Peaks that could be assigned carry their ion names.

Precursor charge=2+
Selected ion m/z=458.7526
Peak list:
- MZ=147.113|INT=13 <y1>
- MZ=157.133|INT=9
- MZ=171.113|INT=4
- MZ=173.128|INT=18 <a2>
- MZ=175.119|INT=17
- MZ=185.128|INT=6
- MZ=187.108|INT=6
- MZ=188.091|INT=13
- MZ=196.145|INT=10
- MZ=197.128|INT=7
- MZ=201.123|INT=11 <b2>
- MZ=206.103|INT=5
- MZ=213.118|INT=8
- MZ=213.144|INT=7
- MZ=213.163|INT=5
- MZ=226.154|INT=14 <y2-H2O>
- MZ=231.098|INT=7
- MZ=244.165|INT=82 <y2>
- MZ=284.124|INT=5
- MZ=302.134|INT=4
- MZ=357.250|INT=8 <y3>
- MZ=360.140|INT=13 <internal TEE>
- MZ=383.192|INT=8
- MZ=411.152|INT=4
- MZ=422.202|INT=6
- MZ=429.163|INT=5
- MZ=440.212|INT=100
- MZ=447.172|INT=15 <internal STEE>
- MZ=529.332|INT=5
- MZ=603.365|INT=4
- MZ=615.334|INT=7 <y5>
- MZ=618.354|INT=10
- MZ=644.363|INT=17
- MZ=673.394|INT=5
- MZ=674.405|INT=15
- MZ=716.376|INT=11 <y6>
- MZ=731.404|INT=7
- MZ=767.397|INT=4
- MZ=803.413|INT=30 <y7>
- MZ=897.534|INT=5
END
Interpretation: ISTEELPK (prob. 0.99)
Modifications: none; Monoisotopic mass: 915.4913 Da; Species: Homo sapiens; Neutral mass: 915.491 Da

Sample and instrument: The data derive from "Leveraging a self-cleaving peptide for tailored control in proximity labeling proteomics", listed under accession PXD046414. The sample under study is from Homo sapiens. Peptides were produced with trypsin as the protease. Spectra from Q Exactive HF. Fragment peaks have been charge-reduced to 1+ wherever their charge could be determined.